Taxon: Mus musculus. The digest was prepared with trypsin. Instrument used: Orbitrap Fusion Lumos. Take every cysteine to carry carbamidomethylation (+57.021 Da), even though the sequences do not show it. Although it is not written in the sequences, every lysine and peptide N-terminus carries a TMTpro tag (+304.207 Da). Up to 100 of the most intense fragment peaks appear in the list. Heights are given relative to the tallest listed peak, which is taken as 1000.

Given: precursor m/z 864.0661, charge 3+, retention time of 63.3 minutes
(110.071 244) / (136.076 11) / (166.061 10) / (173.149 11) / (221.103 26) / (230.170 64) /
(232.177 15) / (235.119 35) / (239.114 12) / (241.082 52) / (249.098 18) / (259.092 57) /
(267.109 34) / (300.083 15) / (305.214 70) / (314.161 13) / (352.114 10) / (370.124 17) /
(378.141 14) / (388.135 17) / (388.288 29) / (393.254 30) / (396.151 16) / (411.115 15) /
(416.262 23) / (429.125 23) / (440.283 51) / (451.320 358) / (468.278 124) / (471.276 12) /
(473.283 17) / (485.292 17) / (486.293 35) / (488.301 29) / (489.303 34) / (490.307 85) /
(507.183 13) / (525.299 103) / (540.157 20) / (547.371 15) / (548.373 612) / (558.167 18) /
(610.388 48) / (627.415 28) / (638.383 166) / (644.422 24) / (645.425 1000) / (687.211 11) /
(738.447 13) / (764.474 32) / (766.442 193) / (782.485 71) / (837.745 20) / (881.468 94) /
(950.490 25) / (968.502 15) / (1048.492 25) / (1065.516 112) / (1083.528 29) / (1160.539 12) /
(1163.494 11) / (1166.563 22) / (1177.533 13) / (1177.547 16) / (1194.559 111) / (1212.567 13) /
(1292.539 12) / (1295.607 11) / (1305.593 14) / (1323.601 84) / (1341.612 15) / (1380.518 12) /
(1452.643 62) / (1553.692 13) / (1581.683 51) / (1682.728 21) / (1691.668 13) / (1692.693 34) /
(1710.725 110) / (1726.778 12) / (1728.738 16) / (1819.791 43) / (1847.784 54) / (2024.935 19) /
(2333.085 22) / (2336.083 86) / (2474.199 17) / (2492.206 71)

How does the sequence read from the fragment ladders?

With a charge of 3+, the precursor at m/z 864.0661 amounts to 2589.176 Da as a neutral molecule.

y ions read from the C-terminal end; the starting point is water plus a proton (19.018):
y1 451.320: +432.302 = K(+304.21)
y2 548.373: +97.053 = P
y3 645.425: +97.052 = P
y4 782.485: +137.060 = H
From the last y ion to the intact peptide (MH+): 1807.70 = a stretch that the mass alone does not identify

From the N-terminus, the b series, with one proton (1.007) as its origin:
b1 468.278: +467.271 = Y with the terminal +304.21
b2 525.299: +57.021 = G
b3 638.383: +113.084 = L/I
b4 766.442: +128.059 = Q
b5 881.468: +115.026 = D
b? 1163.494: +282.026 = a stretch that the mass alone does not identify
b? 1292.539: +129.045 = E

Given the precursor mass, the b ion at 1292.539 and the y ion at 782.485 break bonds that are 516.17 apart: a stretch that the mass alone does not identify

So far the sequence reads YGLQD[282.026]E[516.17]HPPK, with masses in place of the unread parts. L = Leu or Ile.

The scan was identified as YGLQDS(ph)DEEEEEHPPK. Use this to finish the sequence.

282.026 Da is S(ph)D, whose residues add up to 282.025.
516.17 Da is EEEE, whose residues add up to 516.170.
The peptide's calculated mass is 2589.177 Da.

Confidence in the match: very strong, 99%
Matched peaks:
y1 451.320
y2 548.373
y3 645.425
y4 782.485
b1 468.278
b2 525.299
b3 638.383
b4 766.442
b5 881.468
b7 1163.494
b8 1292.539
y3-H2O 627.415
y4-H2O 764.474
y11-NH3 1692.693
y12-H3PO4 1726.778
y15-H3PO4 2024.935
b6-H3PO4 950.490
b7-H3PO4 1065.516
b8-H3PO4 1194.559
b9-H3PO4 1323.601
b10-H3PO4 1452.643
b11-H3PO4 1581.683
b12-H3PO4 1710.725
b13-H3PO4 1847.784
a1 440.283
a3 610.388
a4 738.447
int. HP 235.119
int. EH-CO 239.114
int. EE-H2O 241.082
int. EH-H2O 249.098
int. EE 259.092
int. EH 267.109
int. EEE-H2O 370.124
int. EEH-H2O 378.141
int. EEE 388.135
int. EEH 396.151
imm(H) 110.071
imm(Y) 136.076
intact tag 305.214